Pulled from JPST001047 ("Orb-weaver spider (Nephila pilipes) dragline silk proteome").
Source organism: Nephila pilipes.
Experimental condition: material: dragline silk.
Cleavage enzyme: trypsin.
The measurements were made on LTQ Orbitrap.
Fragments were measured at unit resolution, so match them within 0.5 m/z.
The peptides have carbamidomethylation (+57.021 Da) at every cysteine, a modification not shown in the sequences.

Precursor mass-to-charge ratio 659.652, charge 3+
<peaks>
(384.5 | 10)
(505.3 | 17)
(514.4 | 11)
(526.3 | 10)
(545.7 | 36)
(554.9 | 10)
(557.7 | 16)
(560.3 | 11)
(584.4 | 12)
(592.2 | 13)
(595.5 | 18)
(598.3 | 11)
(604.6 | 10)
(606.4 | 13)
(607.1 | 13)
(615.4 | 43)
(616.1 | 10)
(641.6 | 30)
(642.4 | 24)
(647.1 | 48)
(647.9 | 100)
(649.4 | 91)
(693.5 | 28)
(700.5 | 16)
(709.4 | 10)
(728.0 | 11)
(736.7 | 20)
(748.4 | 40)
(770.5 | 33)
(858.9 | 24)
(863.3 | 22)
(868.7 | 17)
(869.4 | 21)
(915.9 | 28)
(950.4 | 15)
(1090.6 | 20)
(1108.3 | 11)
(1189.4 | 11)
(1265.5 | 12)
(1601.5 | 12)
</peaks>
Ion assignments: 505.3 y4, 592.2 y5 +S, 649.4 y6 +G, 748.4 y7 +V, 863.3 y8 +D, 950.4 y9 +S, 526.3 y10^2+ +T, 554.9 y11^2+ +G, 604.6 y12^2+ +V, 709.4 y14^2+ +PI, 560.3 b5, 770.5 b7 +PI, 869.4 b8 +V, 514.4 b10^2+ +GT, 557.7 b11^2+ +S, 615.4 b12^2+ +D, 693.5 b14^2+ +VG, 736.7 b15^2+ +S, 915.9 b18^2+ +DEN, 545.7 y11-H2O^2+, 595.5 y12-H2O^2+, 700.5 y14-H2O^2+, 606.4 b12-H2O^2+, 728.0 b15-H2O^2+, 858.9 b17^2+ or y17-H2O^2+
Sequences that fit:
* NKDTTPIVGTSDVGSDENK | 99%
Modifications: none
Monoisotopic mass: 1975.9334 Da
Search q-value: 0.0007
Neutral mass: 1975.934 Da
Residues the ladder does not order: N1-T5, P6-I7, D16-N18